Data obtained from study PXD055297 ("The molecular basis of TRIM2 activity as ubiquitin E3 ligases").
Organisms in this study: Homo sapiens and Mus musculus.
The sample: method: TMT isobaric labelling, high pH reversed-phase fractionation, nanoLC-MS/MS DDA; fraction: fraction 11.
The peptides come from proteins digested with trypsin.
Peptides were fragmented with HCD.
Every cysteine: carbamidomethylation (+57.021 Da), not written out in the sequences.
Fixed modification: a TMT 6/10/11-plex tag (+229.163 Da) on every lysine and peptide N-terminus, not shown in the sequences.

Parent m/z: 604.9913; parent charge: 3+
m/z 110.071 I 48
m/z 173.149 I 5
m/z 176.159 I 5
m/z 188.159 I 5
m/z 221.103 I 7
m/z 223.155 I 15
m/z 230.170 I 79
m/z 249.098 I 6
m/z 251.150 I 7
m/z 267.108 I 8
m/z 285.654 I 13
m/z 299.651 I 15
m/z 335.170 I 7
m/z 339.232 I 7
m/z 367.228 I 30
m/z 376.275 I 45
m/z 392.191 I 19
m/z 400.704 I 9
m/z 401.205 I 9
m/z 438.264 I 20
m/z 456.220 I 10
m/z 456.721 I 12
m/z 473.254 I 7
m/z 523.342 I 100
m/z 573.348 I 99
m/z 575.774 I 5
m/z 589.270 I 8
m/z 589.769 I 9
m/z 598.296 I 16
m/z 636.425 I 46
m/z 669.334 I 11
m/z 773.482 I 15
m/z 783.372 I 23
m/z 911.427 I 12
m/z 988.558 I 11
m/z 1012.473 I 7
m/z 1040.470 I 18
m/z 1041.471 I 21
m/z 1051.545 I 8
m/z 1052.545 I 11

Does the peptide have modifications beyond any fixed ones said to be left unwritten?
No modification to report.

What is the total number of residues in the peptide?
11 residues.

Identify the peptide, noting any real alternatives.
HACANQEHIFK, probability 99%

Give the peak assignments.
523.342 -> y2; 230.170 -> cleaved tag; 110.071 -> imm(H); 636.425 -> y3; 376.275 -> y1; 367.228 -> b1; 783.372 -> b5; 1041.471 -> b7 M+1; 438.264 -> b2; 392.191 -> b5²⁺; 1040.470 -> b7; 598.296 -> b3; 773.482 -> y4; 299.651 -> b3²⁺; 223.155 -> internal HI-CO; 456.721 -> b6²⁺ M+1; 911.427 -> b6; 669.334 -> b4; 456.220 -> b6²⁺; 589.769 -> b8²⁺ M+1; 267.108 -> internal EH; 589.270 -> b8²⁺; 1012.473 -> a7; 335.170 -> b4²⁺; 339.232 -> a1; 251.150 -> internal HI; 249.098 -> internal EH-H2O

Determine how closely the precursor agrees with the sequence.
Theory gives m/z 604.9908; the error is then +0.8 ppm.

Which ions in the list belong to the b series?
b1, b2, b3, b4, b5, b6, b7 and b8.

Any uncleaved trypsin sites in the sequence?
None were missed.